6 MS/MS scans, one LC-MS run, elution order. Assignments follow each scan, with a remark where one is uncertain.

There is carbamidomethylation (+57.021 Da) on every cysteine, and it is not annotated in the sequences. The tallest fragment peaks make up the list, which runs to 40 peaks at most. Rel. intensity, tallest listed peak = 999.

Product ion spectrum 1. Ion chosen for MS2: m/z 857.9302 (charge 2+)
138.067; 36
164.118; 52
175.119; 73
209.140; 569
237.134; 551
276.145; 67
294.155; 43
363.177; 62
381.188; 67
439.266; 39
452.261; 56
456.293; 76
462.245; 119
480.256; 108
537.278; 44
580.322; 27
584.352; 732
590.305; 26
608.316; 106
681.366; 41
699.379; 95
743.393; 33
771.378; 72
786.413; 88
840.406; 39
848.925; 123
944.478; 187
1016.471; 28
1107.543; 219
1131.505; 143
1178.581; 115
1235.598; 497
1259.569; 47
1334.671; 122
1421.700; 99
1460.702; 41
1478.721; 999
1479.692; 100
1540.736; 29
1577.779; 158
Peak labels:
* 175.119 = y1 +R
* 456.293 = y4 +PAI
* 584.352 = y6 +GA
* 699.379 = y7 +N[Deamidated]
* 786.413 = y8 +S
* 944.478 = y10 +SA
* 1107.543 = y11 +Y
* 1178.581 = y12 +A
* 1235.598 = y13 +G
* 1334.671 = y14 +V
* 1421.700 = y15 +S
* 1478.721 = y16 +G
* 1577.779 = y17 +V
* 237.134 = b2 +HV
* 294.155 = b3 +G
* 381.188 = b4 +S
* 480.256 = b5 +V
* 537.278 = b6 +G
* 608.316 = b7 +A
* 771.378 = b8 +Y
* 1016.471 = b11 +SAS
* 1131.505 = b12 +N[Deamidated]
* 1259.569 = b14 +GA
* 1540.736 = b17 +PAI
* 439.266 = y4-NH3
* 1460.702 = y16-H2O
* 276.145 = b3-H2O
* 363.177 = b4-H2O
* 462.245 = b5-H2O
* 590.305 = b7-H2O
* 840.406 = b9-H2O
* 209.140 = a2
* 452.261 = a5
* 580.322 = a7
* 848.925 = parent-H2O²⁺
Proposed peptide: HVGSVGAYSASN[Deamidated]GAPAIR
Match confidence: near certain
Chemical formula: C73H115N23O25 | Taxon: Sordaria macrospora | Neutral mass: 1713.846 Da | Order not shown by the fragments: S9-A10, G13-A14, P15-I17

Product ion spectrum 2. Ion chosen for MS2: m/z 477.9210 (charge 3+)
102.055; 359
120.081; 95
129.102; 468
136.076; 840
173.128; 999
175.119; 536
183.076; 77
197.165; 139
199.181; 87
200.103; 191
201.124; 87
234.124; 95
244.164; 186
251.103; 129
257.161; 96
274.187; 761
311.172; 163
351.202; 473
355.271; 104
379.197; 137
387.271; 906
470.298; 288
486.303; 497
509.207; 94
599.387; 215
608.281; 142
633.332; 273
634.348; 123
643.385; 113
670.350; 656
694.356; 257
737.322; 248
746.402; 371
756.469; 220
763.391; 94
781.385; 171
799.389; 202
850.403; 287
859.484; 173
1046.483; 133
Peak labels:
* 175.119 = y1 +R
* 274.187 = y2 +V
* 387.271 = y3 +I
* 670.350 = y6 +N[Ammonia-loss]GE
* 799.389 = y7 +E
* 355.271 = b3 +KIL
* 470.298 = b4 +D
* 257.161 = y2-NH3
* 781.385 = y7-H2O
* 102.055 = E immonium
* 136.076 = Y immonium
Proposed peptide: KILDYEN[Ammonia-loss]GEIVR
Match confidence: likely
Neutral mass: 1430.741 Da

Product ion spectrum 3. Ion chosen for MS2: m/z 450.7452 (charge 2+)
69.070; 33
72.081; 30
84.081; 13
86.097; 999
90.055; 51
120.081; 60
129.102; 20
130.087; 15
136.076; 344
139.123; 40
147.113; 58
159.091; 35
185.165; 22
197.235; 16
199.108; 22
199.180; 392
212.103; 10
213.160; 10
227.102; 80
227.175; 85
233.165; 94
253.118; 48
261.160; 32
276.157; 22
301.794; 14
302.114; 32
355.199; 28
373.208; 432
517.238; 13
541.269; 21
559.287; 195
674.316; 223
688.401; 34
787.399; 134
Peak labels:
* 147.113 = y1 +K
* 276.157 = y2 +E
* 373.208 = y3 +P
* 559.287 = y4 +W
* 674.316 = y5 +D
* 787.399 = y6 +L
* 227.175 = b2 +IL
* 129.102 = y1-H2O
* 130.087 = y1-NH3
* 355.199 = y3-H2O
* 199.180 = a2
* 199.108 = int(PE-CO)
* 227.102 = int(PE)
* 302.114 = int(DW)
* 84.081 = K-NH3 immonium
* 86.097 = L/I immonium
* 159.091 = W immonium
Proposed peptide: ILDWPEK
Match confidence: near certain
Chemical formula: C43H65N9O12 | Taxon: Sordaria macrospora | Neutral mass: 899.476 Da | Order not shown by the fragments: none

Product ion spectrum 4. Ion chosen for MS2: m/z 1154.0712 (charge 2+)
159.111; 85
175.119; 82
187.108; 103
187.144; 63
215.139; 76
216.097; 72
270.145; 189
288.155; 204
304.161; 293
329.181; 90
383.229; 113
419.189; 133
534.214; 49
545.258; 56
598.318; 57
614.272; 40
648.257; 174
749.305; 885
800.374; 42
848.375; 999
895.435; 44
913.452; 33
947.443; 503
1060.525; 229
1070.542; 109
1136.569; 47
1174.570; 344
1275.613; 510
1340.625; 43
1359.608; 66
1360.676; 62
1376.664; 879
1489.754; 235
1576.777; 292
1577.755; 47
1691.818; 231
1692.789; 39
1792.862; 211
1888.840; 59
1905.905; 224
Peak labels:
* 175.119 = y1 +R
* 304.161 = y2 +E
* 419.189 = y3 +D
* 534.214 = y4 +D
* 648.257 = y5 +N
* 749.305 = y6 +T
* 848.375 = y7 +V
* 947.443 = y8 +V
* 1060.525 = y9 +L
* 1174.570 = y10 +N
* 1275.613 = y11 +T
* 1376.664 = y12 +T
* 1489.754 = y13 +L
* 1576.777 = y14 +S
* 1691.818 = y15 +D
* 1792.862 = y16 +T
* 187.108 = b2 +SV
* 288.155 = b3 +T
* 270.145 = b3-H2O
* 383.229 = b4-H2O
* 598.318 = b6-H2O
* 800.374 = b8-H2O
* 159.111 = a2
* 187.144 = int(TL-CO)
* 215.139 = int(TL)
* 216.097 = int(NT)
* 329.181 = int(TLN)
Proposed peptide: SVTLNTDSLTTNLVVTNDDER
Match confidence: near certain
Chemical formula: C94H159N27O40 | Taxon: Sordaria macrospora | Neutral mass: 2306.128 Da | Order not shown by the fragments: S1-V2, L4-N5

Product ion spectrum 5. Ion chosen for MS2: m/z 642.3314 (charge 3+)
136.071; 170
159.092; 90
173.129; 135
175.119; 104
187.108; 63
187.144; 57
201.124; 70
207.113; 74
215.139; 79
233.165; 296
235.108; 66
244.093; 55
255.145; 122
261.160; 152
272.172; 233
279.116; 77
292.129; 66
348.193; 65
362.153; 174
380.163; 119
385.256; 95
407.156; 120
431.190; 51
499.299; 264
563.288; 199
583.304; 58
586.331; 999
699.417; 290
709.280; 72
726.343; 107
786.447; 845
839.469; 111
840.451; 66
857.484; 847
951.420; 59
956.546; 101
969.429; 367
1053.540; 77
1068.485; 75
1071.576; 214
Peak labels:
* 175.119 = y1 +R
* 272.172 = y2 +P
* 385.256 = y3 +L
* 499.299 = y4 +N
* 586.331 = y5 +S
* 699.417 = y6 +L
* 786.447 = y7 +S
* 857.484 = y8 +A
* 956.546 = y9 +V
* 1071.576 = y10 +D
* 261.160 = b2 +LF
* 348.193 = b3 +S
* 563.288 = b5 +SQ
* 726.343 = b6 +Y
* 969.429 = b8 +QD
* 255.145 = y2-NH3
* 839.469 = y8-H2O
* 840.451 = y8-NH3
* 951.420 = b8-H2O
* 233.165 = a2
* 173.129 = int(SL-CO)
* 201.124 = int(SL)
* 207.113 = int(FS-CO)
* 235.108 = int(FS)
* 244.093 = int(QD)
* 292.129 = int(QY)
* 407.156 = int(YQD)
Proposed peptide: LFSSQYQDVASLSNLPR
Match confidence: near certain
Chemical formula: C85H133N23O28 | Taxon: Sordaria macrospora | Neutral mass: 1923.972 Da | Order not shown by the fragments: L1-F2, S4-Q5

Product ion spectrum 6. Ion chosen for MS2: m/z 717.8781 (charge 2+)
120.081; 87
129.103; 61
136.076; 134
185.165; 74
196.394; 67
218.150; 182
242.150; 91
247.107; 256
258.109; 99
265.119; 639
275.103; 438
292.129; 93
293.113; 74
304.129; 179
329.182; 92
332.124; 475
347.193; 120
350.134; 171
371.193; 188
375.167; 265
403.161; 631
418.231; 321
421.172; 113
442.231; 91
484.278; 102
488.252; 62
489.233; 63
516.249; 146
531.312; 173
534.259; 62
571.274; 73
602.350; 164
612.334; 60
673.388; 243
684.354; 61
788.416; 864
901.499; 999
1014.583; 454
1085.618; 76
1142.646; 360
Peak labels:
* 218.150 = y2 +AK
* 347.193 = y3 +E
* 418.231 = y4 +A
* 531.312 = y5 +I
* 602.350 = y6 +A
* 673.388 = y7 +A
* 788.416 = y8 +D
* 901.499 = y9 +L
* 1014.583 = y10 +L
* 1085.618 = y11 +A
* 1142.646 = y12 +G
* 293.113 = b2 +EY
* 350.134 = b3 +G
* 421.172 = b4 +A
* 534.259 = b5 +L
* 129.103 = y1-H2O
* 329.182 = y3-H2O
* 275.103 = b2-H2O
* 332.124 = b3-H2O
* 403.161 = b4-H2O
* 516.249 = b5-H2O
* 265.119 = a2
* 242.150 = int(GAL)
* 258.109 = int(DAA)
* 292.129 = int(YGA)
* 371.193 = int(LDAA)
* 136.076 = Y immonium
Proposed peptide: EYGALLDAAIAEAK
Match confidence: near certain
Chemical formula: C64H103N15O22 | Taxon: Sordaria macrospora | Neutral mass: 1433.742 Da | Order not shown by the fragments: E1-Y2, A13-K14

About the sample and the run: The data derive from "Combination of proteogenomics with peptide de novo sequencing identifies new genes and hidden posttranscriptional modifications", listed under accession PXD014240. The sample is from Sordaria macrospora. Sample conditions: strain: R19027 (wild type); genotype: wild type; genome: PRJNA391581; material: mycelium; time: 7 days; medium: BMM liquid medium; method: trypsin digestion, pH 8. The digestion used trypsin.